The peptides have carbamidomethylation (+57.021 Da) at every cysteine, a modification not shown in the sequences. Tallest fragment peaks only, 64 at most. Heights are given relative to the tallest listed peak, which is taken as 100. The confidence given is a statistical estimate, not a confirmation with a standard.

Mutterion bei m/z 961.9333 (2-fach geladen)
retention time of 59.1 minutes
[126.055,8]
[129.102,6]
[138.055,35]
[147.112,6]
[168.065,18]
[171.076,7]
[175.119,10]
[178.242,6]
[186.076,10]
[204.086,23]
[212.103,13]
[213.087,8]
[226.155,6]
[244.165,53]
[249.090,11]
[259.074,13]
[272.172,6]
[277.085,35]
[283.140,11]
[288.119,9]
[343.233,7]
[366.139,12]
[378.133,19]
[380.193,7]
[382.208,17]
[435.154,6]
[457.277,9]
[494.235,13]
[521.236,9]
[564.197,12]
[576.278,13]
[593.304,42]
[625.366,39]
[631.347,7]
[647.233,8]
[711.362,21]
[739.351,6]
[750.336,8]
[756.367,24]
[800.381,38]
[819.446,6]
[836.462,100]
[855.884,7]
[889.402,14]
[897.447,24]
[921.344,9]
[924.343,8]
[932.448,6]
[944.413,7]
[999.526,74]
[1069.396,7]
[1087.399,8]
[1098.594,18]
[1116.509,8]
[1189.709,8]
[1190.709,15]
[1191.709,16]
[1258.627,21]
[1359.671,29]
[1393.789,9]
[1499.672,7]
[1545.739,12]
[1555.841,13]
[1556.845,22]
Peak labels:
129.102 y1-H2O
147.112 y1
212.103 internal PN
213.087 b2-CH4SO
226.155 y2-H2O
244.165 y2
249.090 a2
259.074 b2-H2O
277.085 b2
283.140 internal NPA
288.119 internal ETG
343.233 y3
378.133 b3
380.193 internal PNPA
382.208 internal PANV
435.154 b4
457.277 y4
494.235 internal PNPAN
564.197 b5
593.304 internal PNPANV
625.366 y6
647.233 b6-H2O
836.462 y8
924.343 b8
999.526 y9
1069.396 b9-H2O
1087.399 b9
1098.594 y10
1258.627 y11
1359.671 y12
1545.739 y14
Best candidate: M[Oxidation]ETGETCVYPNPANVPK (prob. 0.99)
Modifications: oxidation on M1
Formula: C81H127N21O29S2
Theoretical neutral mass: 1921.8550 Da
Explained intensity: 59%
Protein: Collagen alpha-1(II) chain (COL2A1, P02458)
Peptide ends: one end was not made by the enzyme

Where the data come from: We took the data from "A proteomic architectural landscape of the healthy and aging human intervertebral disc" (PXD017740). Derived from Homo sapiens. Sample conditions: material: intervertebral disc; extract: 4M guanidine hydrochloride extract, tryptic peptides; fraction: high pH reversed-phase fraction 2. enzyme=trypsin. Tandem mass spectra were obtained on Orbitrap Fusion Lumos by means of HCD fragmentation.